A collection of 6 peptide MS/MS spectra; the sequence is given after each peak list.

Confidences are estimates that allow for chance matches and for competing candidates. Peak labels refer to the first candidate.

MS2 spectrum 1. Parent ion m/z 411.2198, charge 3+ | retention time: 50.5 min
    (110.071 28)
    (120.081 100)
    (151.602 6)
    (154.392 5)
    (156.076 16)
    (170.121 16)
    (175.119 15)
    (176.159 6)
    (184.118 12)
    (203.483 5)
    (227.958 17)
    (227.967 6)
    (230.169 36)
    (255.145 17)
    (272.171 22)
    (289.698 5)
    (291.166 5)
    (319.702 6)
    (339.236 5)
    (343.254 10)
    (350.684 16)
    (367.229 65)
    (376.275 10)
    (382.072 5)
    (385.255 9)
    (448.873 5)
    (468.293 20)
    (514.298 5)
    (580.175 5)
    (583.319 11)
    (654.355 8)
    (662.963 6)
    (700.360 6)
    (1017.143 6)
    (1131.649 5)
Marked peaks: 175.12 = y1, 272.17 = y2, 385.26 = y3, 367.23 = b1, 184.12 = b1^2+, 514.30 = b2, 700.36 = b4, 350.68 = b4^2+, 255.15 = y2-17, 468.29 = y4-64, 583.32 = y5-64, 654.36 = y6-64, 339.24 = a1, 110.07 = imm. H, 120.08 = imm. F, 230.17 = tag ion
Candidate: [TMT6plex]-HFADM[Oxidation]LPR
Match probability: 99%
Next best: nothing close
Modified residues: a TMT 6/10/11-plex tag on the N-terminus and oxidation on M5
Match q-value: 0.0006
Protein match: FI07923p (Karybeta3, Q9VN44)

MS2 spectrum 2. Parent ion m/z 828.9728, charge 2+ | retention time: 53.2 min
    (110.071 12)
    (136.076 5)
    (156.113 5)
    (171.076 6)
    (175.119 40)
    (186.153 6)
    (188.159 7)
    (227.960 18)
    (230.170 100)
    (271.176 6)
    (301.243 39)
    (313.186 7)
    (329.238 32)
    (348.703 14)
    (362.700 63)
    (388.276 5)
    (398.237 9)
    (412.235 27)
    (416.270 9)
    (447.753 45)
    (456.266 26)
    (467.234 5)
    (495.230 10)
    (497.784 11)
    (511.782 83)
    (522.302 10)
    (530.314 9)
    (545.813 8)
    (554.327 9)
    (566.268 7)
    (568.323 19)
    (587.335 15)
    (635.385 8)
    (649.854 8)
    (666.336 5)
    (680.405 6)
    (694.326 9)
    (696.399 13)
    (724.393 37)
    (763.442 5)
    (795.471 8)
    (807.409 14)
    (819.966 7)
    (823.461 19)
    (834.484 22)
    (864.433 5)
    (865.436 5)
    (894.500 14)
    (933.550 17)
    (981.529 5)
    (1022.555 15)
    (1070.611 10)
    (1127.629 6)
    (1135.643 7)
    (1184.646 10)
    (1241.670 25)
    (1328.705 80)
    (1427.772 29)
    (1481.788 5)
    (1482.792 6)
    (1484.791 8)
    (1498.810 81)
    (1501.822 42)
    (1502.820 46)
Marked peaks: 175.12 = y1, 522.30 = y4, 635.39 = y5, 763.44 = y6, 834.48 = y7, 933.55 = y8, 1070.61 = y9, 1127.63 = y10, 1184.65 = y11, 1241.67 = y12, 1328.71 = y13, 329.24 = b1, 416.27 = b2, 530.31 = b4, 587.34 = b5, 724.39 = b6, 823.46 = b7, 412.24 = b7^2+, 894.50 = b8, 447.75 = b8^2+, 1022.56 = b9, 511.78 = b9^2+, 1135.64 = b10, 568.32 = b10^2+, 649.85 = b11^2+, 271.18 = y2-17, 301.24 = a1, 388.28 = a2, 696.40 = a6, 795.47 = a7, 819.97 = prec-18^2+, 313.19 = int. AQI, 110.07 = imm. H, 136.08 = imm. Y, 230.17 = tag ion
Candidate: [TMT6plex]-VSGGGHVAQIYAIR
Match probability: 99%
Next best: nothing close
Modified residues: a TMT 6/10/11-plex tag on the N-terminus
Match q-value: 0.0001
Protein match: Small ribosomal subunit protein uS9 (RpS16, Q9W237)

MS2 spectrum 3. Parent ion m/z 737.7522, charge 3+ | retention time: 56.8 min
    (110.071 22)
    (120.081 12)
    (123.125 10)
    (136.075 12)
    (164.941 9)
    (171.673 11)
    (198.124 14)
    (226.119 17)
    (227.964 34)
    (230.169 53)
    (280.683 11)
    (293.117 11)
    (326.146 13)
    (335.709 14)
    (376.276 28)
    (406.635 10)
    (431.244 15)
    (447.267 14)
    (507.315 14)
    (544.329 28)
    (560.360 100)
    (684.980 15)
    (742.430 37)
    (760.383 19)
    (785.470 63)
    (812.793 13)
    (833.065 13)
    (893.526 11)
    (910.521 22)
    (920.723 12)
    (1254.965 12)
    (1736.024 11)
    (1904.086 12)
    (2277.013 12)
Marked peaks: 376.28 = y1, 560.36 = y3, 280.68 = y3^2+, 785.47 = y5, 431.24 = b2, 544.33 = b3, 742.43 = b5, 910.52 = b7, 335.71 = y4-18^2+, 198.12 = int. PQ-28, 226.12 = int. PQ, 230.17 = tag ion
Candidate: [TMT6plex]-SNIPTPATSGTGIPQPSK[TMT6plex]
Match probability: 90%
Next best: nothing close
Modified residues: a TMT 6/10/11-plex tag on the N-terminus and a TMT 6/10/11-plex tag on K18
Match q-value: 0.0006
Protein match: Restin homolog (CLIP-190, Q9VJE5)

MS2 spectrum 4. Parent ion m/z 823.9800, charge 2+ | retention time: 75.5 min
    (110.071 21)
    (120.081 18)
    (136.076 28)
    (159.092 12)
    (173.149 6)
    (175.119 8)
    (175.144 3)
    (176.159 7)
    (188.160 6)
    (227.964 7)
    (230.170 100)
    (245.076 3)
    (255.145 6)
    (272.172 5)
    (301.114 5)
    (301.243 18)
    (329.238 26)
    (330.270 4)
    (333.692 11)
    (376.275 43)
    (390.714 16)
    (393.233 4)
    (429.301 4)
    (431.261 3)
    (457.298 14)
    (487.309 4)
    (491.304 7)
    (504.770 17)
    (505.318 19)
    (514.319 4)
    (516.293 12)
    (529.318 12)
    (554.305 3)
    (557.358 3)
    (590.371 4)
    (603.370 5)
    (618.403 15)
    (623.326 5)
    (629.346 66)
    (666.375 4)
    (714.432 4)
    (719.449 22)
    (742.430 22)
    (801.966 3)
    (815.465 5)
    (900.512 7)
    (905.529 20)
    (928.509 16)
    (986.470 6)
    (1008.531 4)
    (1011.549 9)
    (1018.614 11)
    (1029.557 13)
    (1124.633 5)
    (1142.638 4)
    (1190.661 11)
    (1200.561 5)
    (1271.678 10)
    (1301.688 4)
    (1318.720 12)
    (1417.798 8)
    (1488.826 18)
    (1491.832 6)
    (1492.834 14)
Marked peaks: 376.28 = y1, 505.32 = y2, 618.40 = y3, 719.45 = y4, 905.53 = y5, 1018.61 = y6, 1190.66 = y8, 1318.72 = y9, 329.24 = b1, 457.30 = b2, 514.32 = b3, 629.35 = b4, 742.43 = b5, 928.51 = b6, 1029.56 = b7, 1142.64 = b8, 1271.68 = b9, 487.31 = y2-18, 1301.69 = y9-17, 1011.55 = b7-18, 1124.63 = b8-18, 301.24 = a1, 429.30 = a2, 714.43 = a5, 900.51 = a6, 815.47 = prec-17^2+, 301.11 = int. QGD, 159.09 = imm. W, 230.17 = tag ion
Candidate: [TMT6plex]-VQGDIWTLEK[TMT6plex]
Match probability: 99%
Next best: nothing close
Modified residues: a TMT 6/10/11-plex tag on the N-terminus and a TMT 6/10/11-plex tag on K10
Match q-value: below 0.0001
Protein match: Large ribosomal subunit protein mL49 (mRpL49, Q9VYI3)

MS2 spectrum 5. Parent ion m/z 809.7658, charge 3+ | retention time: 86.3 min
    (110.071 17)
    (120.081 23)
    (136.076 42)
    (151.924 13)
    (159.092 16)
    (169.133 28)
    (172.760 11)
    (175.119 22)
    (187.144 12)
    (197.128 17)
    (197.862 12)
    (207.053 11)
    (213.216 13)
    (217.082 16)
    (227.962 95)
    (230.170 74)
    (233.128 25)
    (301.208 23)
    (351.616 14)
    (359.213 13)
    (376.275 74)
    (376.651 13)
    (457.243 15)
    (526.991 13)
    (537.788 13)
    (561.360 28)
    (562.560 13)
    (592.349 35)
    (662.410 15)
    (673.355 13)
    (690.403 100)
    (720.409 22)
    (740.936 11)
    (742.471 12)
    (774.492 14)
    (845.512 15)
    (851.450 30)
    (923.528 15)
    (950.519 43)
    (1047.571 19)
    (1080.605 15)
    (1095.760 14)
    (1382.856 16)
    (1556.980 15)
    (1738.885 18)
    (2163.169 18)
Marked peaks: 376.28 = y1, 592.35 = y3, 720.41 = y4, 851.45 = y5, 1047.57 = y7, 301.21 = b1, 561.36 = b3, 690.40 = b4, 950.52 = b6, 662.41 = a4, 120.08 = imm. F, 136.08 = imm. Y, 230.17 = tag ion
Candidate: [TMT6plex]-AFLEPYLTESPVMQSEK[TMT6plex]
Match probability: 99%
Next best: nothing close
Modified residues: a TMT 6/10/11-plex tag on the N-terminus and a TMT 6/10/11-plex tag on K17
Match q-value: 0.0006
Protein match: Vang-like protein (Vang, A0A0B4KEN4)

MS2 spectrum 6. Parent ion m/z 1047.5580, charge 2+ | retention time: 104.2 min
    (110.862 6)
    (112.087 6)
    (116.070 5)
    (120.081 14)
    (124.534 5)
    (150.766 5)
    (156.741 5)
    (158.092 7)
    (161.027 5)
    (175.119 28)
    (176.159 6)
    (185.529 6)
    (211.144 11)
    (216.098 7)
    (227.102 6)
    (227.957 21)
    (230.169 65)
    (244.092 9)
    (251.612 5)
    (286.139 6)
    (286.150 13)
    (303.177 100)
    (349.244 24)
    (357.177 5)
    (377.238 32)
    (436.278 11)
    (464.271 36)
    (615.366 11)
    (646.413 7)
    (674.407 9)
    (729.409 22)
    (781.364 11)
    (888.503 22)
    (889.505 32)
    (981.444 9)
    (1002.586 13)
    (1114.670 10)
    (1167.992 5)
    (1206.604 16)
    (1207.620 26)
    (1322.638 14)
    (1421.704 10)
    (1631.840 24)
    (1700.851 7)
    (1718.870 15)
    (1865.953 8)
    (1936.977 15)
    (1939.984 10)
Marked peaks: 175.12 = y1, 303.18 = y2, 1206.60 = y10, 377.24 = b1, 464.27 = b2, 674.41 = b4, 888.50 = b6, 1114.67 = b8, 158.09 = y1-17, 286.15 = y2-17, 1700.85 = y15-17, 349.24 = a1, 436.28 = a2, 646.41 = a4, 211.14 = int. PL, 216.10 = int. TN, 244.09 = int. DQ, 112.09 = imm. R-17, 120.08 = imm. F, 230.17 = tag ion
Candidate: [TMT6plex]-FSPLVDLIAETNFDQR
Match probability: 90%
Next best: nothing close
Modified residues: a TMT 6/10/11-plex tag on the N-terminus
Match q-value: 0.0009

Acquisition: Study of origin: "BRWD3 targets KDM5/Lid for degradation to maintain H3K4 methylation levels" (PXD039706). Sample species: Drosophila melanogaster. Sample conditions: material: embryos; time: 18-24 h after egg laying; extract: anti-HA immunoprecipitation; mixed conditions: BRWD3-HA IP and Oregon-R control IP, 3 replicates each. Peptides were generated by digestion with trypsin. These are HCD spectra acquired on Orbitrap Fusion.